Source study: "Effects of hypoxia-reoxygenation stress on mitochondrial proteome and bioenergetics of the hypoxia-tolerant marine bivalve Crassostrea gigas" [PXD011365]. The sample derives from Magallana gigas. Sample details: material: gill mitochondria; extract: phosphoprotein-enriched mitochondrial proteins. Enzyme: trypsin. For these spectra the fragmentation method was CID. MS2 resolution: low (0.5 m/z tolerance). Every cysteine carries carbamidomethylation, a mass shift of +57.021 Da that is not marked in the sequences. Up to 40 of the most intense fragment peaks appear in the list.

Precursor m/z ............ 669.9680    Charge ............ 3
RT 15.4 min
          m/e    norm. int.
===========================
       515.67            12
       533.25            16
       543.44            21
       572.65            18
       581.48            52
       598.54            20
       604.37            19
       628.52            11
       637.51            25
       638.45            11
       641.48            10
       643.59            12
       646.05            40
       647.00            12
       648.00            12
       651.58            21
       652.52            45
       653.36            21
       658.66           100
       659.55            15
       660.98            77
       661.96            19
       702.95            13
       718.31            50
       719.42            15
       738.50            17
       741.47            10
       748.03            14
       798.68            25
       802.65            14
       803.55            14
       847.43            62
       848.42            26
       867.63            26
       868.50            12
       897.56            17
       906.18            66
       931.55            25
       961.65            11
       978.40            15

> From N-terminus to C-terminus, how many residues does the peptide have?
The peptide has 17 residues.

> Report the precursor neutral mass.
The calculation (m/z − 1.00728) × 3 returns 2006.882 Da.

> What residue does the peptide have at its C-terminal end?
The residue is lysine (K).

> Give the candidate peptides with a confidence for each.
KKTEEDANNMENAEEQK [99%]

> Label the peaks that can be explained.
515.67: b9^2
533.25: y4
581.48: b10^2
604.37: y5
646.05: b11^2
702.95: b12^2
718.31: y6
719.42: y6 13C
738.50: b13^2
847.43: y7
848.42: y7 13C
867.63: b15^2 or y15-H2O^2
931.55: b16^2 or y16-H2O^2
978.40: y8

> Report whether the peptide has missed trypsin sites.
No cut occurred after K1 and K2, so the count is 2.

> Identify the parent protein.
Myosin heavy chain, non-muscle (CGI_10008717, K1QXX7), residues 1142 to 1158.